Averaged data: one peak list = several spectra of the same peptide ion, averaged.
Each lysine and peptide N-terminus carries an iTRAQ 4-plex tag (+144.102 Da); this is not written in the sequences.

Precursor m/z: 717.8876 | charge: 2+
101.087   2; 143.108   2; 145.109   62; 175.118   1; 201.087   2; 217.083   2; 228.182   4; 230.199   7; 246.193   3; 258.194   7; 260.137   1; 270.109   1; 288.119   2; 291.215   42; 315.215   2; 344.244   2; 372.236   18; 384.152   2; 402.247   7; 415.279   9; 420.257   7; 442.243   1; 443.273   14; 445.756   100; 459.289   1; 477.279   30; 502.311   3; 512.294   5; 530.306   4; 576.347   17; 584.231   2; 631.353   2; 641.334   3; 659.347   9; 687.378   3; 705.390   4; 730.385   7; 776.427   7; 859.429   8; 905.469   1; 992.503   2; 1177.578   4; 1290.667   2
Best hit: IGGASEAEVGEK (prob. 0.99)
PTMs: only the fixed ones
Elemental formula: C55[13C]6H103N15[15N]2O22
Assignments:
145.11  intact tag
201.09  int EA
217.08  int SE
230.20  a1
258.19  b1
270.11  int ASE-H2O
288.12  int ASE
291.22  y1
315.22  b2
344.24  a3
372.24  b3
402.25  y2-H2O
415.28  a4
420.26  y2
443.27  b4
477.28  y3
502.31  a5
512.29  b5-H2O
530.31  b5
576.35  y4
631.35  a6
641.33  b6-H2O
659.35  b6
687.38  y5-H2O
705.39  y5
730.39  b7
776.43  y6
859.43  b8
905.47  y7
992.50  y8
1177.58  y11

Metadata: Material from Arabidopsis thaliana was analysed. MS2 fragmentation method: HCD.